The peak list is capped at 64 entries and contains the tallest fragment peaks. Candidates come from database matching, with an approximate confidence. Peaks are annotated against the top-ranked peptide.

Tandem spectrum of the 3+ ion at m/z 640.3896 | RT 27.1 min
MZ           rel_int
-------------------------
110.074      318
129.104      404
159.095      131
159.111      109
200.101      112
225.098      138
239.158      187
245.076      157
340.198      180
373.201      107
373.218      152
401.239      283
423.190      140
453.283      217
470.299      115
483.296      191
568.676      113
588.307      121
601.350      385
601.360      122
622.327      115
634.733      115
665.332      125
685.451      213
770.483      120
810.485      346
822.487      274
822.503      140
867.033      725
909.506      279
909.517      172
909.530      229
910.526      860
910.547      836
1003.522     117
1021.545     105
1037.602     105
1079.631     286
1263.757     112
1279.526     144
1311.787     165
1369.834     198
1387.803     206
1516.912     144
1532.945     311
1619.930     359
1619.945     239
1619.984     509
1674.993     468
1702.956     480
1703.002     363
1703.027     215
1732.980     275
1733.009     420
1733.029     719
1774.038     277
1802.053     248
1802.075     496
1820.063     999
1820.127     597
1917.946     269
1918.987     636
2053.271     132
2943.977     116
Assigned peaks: immonium H at 110.074; a(2) at 159.111; int(SLSL) at 401.239; y(14)++ at 810.485; y(7) at 822.487; y(15)++ at 867.033; y(8) at 909.530; y(16)++ at 910.547; y(9) at 1037.602; y(11) at 1263.757; y(13) at 1532.945; y(14) at 1619.984; b(15) at 1703.002; y(15) at 1733.029; b(16) at 1802.075; y(16) at 1820.063
Possible peptides:
  VSLSLRLLQSHLRAQVV: 99%
Mods: none; Formula: C85H151N27O23; Theoretical neutral mass: 1918.1476 Da; Intensity explained: 38%; Species: Homo sapiens; Observed mass: 1918.147 Da; Stretches of unproven order: L5-R6, H11-Q15

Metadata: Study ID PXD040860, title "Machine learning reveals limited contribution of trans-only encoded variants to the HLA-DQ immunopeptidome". The sample was obtained from Homo sapiens. Protease treatment was omitted before the peptides were measured. Data were collected on TripleTOF 5600.